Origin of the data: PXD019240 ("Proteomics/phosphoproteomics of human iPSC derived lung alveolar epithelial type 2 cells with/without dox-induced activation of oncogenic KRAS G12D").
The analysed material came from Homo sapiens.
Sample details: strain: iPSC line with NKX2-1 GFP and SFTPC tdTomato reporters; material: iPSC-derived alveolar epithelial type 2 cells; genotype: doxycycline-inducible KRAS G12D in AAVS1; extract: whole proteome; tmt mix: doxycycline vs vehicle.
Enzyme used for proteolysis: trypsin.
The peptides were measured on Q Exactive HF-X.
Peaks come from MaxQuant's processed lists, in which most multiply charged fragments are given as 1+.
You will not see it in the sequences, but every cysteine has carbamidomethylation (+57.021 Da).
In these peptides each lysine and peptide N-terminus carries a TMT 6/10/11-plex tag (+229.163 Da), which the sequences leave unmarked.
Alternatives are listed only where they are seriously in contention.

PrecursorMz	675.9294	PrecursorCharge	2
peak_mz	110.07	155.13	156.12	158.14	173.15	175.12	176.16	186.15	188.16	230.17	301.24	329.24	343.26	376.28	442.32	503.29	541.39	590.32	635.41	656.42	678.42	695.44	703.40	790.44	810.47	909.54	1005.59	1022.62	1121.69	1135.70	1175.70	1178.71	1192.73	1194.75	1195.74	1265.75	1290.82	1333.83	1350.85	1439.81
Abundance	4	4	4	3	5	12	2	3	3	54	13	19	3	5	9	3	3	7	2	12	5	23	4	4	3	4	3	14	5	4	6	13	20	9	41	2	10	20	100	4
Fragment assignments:
m/z 175.12: y1 +R
m/z 695.44: y3 +KY
m/z 810.47: y4 +D
m/z 909.54: y5 +V
m/z 1022.62: y6 +I
m/z 329.24: b1 +V
m/z 442.32: b2 +I
m/z 541.39: b3 +V
m/z 656.42: b4 +D
m/z 678.42: y3-17
m/z 1005.59: y6-17
m/z 301.24: a1
m/z 1350.85: precursor
m/z 230.17: intact tag
Potential peptides:
* VIVDKYR (confidence 99%)
Share of listed intensity explained: 59%; Backbone bonds with an ion: 5 of 6; Source protein: 2',3'-cyclic-nucleotide 3'-phosphodiesterase (CNP, P09543); Organism: Homo sapiens; Precursor neutral mass: 1349.844 Da